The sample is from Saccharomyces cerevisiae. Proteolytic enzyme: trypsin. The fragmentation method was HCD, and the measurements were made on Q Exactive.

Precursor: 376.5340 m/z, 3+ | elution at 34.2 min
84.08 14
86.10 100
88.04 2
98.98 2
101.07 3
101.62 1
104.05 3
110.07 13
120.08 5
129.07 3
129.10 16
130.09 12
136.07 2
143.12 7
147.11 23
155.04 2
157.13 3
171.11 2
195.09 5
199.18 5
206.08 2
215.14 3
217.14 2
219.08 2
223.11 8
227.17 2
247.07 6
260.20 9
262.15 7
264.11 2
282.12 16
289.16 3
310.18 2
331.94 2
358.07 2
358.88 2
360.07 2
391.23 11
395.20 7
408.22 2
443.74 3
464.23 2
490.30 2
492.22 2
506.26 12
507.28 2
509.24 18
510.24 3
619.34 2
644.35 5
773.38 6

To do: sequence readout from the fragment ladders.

Precursor m/z 376.5340 at 3+ works out to 1126.580 Da neutral mass.

y series, read from the C-terminus, beginning at water plus a proton (19.018):
y1 147.11: +128.09 = K
y2 260.20: +113.09 = L/I
y3 391.23: +131.03 = M
y4 506.26: +115.03 = D
y5 619.34: +113.08 = L/I
What remains between the final y ion and the whole peptide (MH+)? 508.25 = a gap, left open

Beginning at a proton (1.007), read the b ions from the N-terminus:
b? 282.12: +281.11 = a gap, left open
b? 395.20: +113.08 = L/I
b? 509.24: +114.04 = N

Sequence with mass gaps: (281.11 Da)LNLDMLK. Mass does not tell L from I, so L stands for either.

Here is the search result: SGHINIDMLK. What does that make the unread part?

- SGH: calculated 281.112, observed 281.11
The whole peptide comes to 1126.580 Da, against 1126.580 measured.

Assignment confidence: 0.99
Peak identities: 84.08: imm(K-NH3) | 86.10: imm(L/I) | 88.04: imm(D) | 104.05: imm(M) | 110.07: imm(H) | 129.10: y1-H2O | 130.09: y1-NH3 | 147.11: y1 | 195.09: internal-GH | 219.08: internal-DM-CO | 247.07: internal-DM | 260.20: y2 | 264.11: b3-H2O | 282.12: b3 | 310.18: y5²⁺ | 391.23: y3 | 395.20: b4 | 492.22: b5-NH3 | 506.26: y4 | 509.24: b5 | 619.34: y5